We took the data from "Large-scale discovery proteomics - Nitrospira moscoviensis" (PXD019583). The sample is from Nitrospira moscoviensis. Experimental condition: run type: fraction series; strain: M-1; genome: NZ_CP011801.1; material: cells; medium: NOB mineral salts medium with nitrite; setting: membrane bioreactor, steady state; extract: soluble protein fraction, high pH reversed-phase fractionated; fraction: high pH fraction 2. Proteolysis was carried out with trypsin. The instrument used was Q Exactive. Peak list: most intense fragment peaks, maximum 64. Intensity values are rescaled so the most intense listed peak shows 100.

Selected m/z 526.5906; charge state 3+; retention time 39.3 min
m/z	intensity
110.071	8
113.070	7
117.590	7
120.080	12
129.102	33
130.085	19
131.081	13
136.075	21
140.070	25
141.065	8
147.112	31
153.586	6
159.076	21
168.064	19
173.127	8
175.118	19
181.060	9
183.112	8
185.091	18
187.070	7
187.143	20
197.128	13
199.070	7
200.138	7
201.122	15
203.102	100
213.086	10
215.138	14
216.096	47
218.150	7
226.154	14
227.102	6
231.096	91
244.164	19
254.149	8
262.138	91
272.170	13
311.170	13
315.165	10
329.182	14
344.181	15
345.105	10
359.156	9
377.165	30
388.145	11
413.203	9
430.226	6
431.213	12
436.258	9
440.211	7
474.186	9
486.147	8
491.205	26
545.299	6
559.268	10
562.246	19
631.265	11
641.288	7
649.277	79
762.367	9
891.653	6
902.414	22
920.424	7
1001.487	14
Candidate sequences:
1. TEISQVGTISANN(deam)DK - highly likely
Calculated mass: 1576.7580 Da
Mass error: -5.1 ppm
Backbone bonds with an ion: 12 of 14
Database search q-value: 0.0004
Protein: Chaperonin GroEL (groEL, A0A0K2G9S5)
Residues: 141-155
Protein's organism: Nitrospira moscoviensis
Neutral mass: 1576.750 Da
Fragment matches: 129.102 -> y1-18; 130.085 -> y1-17; 131.081 -> internal-GT-28; 141.065 -> internal-GT-18; 147.112 -> y1; 159.076 -> internal-GT; 173.127 -> internal-IS-28; 183.112 -> internal-IS-18; 187.143 -> internal-TI-28; 197.128 -> internal-TI-18; 201.122 -> internal-IS; 203.102 -> a2; 213.086 -> b2-18; 215.138 -> internal-TI; 216.096 -> internal-SQ; 231.096 -> b2; 262.138 -> y2; 311.170 -> internal-ISQ-18; 315.165 -> internal-SQV; 329.182 -> internal-ISQ; 344.181 -> b3; 345.105 -> internal-NN(deam)D; 359.156 -> y3-18; 377.165 -> y3; 388.145 -> internal-SANN(deam); 413.203 -> b4-18; 431.213 -> b4; 474.186 -> y4-17; 491.205 -> y4; 559.268 -> b5; 562.246 -> y5; 631.265 -> y6-18; 649.277 -> y6; 762.367 -> y7; 902.414 -> y9-18; 920.424 -> y9; 1001.487 -> y10-18